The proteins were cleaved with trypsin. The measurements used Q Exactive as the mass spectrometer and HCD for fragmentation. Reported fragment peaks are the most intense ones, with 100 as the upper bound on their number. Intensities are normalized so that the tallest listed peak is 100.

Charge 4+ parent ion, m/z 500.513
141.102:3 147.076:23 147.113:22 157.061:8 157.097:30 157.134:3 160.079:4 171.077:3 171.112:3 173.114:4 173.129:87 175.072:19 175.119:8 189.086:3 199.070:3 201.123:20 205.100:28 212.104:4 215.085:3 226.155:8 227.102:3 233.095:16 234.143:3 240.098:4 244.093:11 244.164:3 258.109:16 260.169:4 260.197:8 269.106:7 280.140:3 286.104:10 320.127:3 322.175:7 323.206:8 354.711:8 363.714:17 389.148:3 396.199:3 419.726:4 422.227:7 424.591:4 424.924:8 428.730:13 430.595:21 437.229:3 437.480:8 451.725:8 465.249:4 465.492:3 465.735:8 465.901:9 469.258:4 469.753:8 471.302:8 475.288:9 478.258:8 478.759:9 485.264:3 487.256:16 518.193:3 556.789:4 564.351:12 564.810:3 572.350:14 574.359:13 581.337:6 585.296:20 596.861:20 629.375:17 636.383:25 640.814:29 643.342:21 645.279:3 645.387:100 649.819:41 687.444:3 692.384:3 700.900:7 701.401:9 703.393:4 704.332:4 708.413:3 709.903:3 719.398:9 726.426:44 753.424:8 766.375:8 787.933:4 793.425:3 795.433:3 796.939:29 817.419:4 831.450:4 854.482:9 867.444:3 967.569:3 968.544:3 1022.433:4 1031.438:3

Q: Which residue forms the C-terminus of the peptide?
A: Lysine (K).

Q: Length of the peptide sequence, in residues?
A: The peptide is 19 residues long.

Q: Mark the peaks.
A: 147.113 y1+, 244.164 y2+, 471.302 y4+, 572.350 y5+, 629.375 y6+, 726.426 y7+, 363.714 y7++, 854.482 y8+, 967.569 y9+, 596.861 y11++, 645.387 y12++, 430.595 y12+++, 709.903 y13++, 753.424 y14++, 796.939 y15++, 175.072 b2+, 226.155 y2-H2O+, 708.413 y7-H2O+, 354.711 y7-H2O++, 475.288 y9-H2O++, 636.383 y12-H2O++, 700.900 y13-H2O++, 701.401 y13-NH3++, 787.933 y15-H2O++, 157.061 b2-H2O+, 258.109 b3-H2O+, 389.148 b4-H2O+, 147.076 a2+, 171.077 ST-H2O internal, 189.086 ST internal, 205.100 TM-CO internal, 215.085 TM-H2O internal, 227.102 EP internal, 233.095 TM internal, 320.127 STM internal, 323.206 PPK internal, 564.351 PPKIQ internal

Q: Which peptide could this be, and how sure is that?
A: SSTMSSEPPKIQPGTARPK [very high]

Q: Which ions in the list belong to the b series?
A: b2.